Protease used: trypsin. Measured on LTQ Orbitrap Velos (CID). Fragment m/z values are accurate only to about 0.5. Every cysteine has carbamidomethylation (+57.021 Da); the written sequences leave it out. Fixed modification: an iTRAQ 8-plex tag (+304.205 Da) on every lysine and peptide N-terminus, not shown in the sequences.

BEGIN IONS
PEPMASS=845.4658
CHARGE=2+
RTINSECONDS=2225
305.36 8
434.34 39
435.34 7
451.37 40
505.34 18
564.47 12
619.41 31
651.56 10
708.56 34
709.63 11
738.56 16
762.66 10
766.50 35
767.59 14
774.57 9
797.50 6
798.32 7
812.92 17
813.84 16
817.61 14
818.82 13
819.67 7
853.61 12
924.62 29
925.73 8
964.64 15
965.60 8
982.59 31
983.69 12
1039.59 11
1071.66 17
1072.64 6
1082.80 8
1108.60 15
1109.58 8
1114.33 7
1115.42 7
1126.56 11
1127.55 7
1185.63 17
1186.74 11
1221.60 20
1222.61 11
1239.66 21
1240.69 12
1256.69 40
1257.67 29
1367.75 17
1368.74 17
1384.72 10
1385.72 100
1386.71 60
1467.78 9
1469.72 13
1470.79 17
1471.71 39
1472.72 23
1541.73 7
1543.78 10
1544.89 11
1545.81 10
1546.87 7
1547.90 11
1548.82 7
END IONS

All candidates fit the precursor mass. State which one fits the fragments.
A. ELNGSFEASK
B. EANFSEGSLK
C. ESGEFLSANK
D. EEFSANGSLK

B, i.e. EANFSEGSLK.

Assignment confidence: 99%
Peak annotations: 451.37 (y(1)), 1256.69 (y(9)), 434.34 (b(1)), 766.50 (b(4)), 708.56 (y(4)), 982.59 (b(6)), 619.41 (b(3)), 924.62 (y(6)), 1257.67 (y(9) isotope), 1239.66 (b(9)), 1221.60 (b(9)-H2O), 505.34 (b(2)), 1071.66 (y(7)), 1185.63 (y(8)), 738.56 (a(4)), 1108.60 (b(8)-H2O), 767.59 (b(4) isotope), 564.47 (y(2)), 1240.69 (b(9) isotope), 983.69 (b(6) isotope), 853.61 (b(5)), 1186.74 (y(8) isotope), 1039.59 (b(7)), 1126.56 (b(8)), 709.63 (y(4) isotope), 651.56 (y(3)), 925.73 (y(6) isotope), 1127.55 (b(8) isotope), 435.34 (b(1) isotope), 1072.64 (y(7) isotope)